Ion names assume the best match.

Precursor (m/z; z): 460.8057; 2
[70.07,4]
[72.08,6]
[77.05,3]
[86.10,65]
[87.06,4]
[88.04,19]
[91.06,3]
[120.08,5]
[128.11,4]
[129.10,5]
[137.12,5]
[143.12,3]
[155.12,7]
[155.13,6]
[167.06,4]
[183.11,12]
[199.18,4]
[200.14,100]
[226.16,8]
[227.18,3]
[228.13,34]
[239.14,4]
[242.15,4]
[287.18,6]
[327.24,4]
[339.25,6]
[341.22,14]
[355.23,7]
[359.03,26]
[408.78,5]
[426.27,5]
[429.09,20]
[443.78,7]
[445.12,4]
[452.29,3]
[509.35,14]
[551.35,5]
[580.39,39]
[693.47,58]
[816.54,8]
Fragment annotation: y1 155.13 | y2 226.16 | y3 339.25 | y5 509.35 | y6 580.39 | y7 693.47 | b2 228.13 | b3 341.22 | y1-H2O 137.12 | a1 87.06 | a2 200.14 | p-NH3++ 452.29 | int(LL-CO) 199.18 | int(LL) 227.18 | int(LAG) 242.15 | int(LLAG) 355.23 | imm. L/I 86.10
Suggested sequence: NLLAGLLAK(+8)
Reliability: 99%
Runners-up: none close
Calculated mass: 919.5946 Da | Precursor mass error: +2.4 ppm | Explained intensity: 69% | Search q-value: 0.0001

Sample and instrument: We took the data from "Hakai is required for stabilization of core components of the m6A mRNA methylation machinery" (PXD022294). Material from Drosophila melanogaster was analysed. Sample details: strain: S2R+; material: cells; silac mix: Hakai knockdown (heavy) vs lacZ control knockdown (light), forward. Protease: trypsin. Fragment spectra were generated by HCD and measured on Q Exactive Plus.